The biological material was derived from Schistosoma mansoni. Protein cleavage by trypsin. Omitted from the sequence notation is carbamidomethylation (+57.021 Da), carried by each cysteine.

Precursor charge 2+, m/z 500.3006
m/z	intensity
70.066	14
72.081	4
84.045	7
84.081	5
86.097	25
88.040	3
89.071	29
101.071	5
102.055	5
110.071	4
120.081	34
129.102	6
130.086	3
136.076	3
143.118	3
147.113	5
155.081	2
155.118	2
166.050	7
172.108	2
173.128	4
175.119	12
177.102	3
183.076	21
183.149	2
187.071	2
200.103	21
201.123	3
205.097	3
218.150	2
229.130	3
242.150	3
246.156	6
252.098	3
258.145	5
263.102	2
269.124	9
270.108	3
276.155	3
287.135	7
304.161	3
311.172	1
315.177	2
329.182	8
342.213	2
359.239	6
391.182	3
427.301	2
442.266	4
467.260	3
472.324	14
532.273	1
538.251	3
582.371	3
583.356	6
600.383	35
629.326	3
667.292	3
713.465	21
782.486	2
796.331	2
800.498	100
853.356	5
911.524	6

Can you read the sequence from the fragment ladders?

The precursor sits at m/z 500.3006 with charge 2+, so the neutral mass is 998.587 Da.

The y series goes from the C-terminus, and its starting value is water plus a proton (19.018):
y1 175.119: +156.101 = R
y2 246.156: +71.037 = A
y3 359.239: +113.083 = L/I
y4 472.324: +113.085 = L/I
y5 600.383: +128.059 = Q
y6 713.465: +113.082 = L/I
y7 800.498: +87.033 = S
Intact peptide (MH+) less the final y ion: 199.10 = a gap that may be A + Q (this step gives no order)

b fragments, read from the N-terminus, starting with one proton (1.007):
b2 200.103: +199.096 = a gap that may be A + Q (this step gives no order)
b3 287.135: +87.032 = S

So far the sequence reads [gap 199.096]SLQLLAR, with masses in place of the unread parts. Leu and Ile weigh the same, so both are written L.

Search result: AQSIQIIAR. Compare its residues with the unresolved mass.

199.096 Da is AQ, whose residues add up to 199.096.
Total: 998.587 Da calculated, 998.587 Da from the precursor.

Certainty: high
Explained peaks:
* 84.045 = immonium Q-NH3
* 86.097 = immonium L/I
* 101.071 = immonium Q
* 172.108 = a2
* 173.128 = int(SI-CO)
* 175.119 = y1
* 183.076 = b2-NH3
* 200.103 = b2
* 201.123 = int(SI)
* 229.130 = y2-NH3
* 242.150 = int(IQ)
* 246.156 = y2
* 269.124 = b3-H2O
* 270.108 = b3-NH3
* 287.135 = b3
* 311.172 = int(QSI-H2O)
* 329.182 = int(QSI)
* 342.213 = y3-NH3
* 359.239 = y3
* 442.266 = int(SIQI)
* 472.324 = y4
* 583.356 = y5-NH3
* 600.383 = y5
* 713.465 = y6
* 782.486 = y7-H2O
* 800.498 = y7
* 911.524 = y8-NH3
Apparently also in the isolation window: FGEEFDEK, 2+, precursor 500.72. Ions: y1 147.113, b2 205.097, y2 276.155, y3 391.182, y4 538.251, y5 667.292, y6 796.331, y7 853.356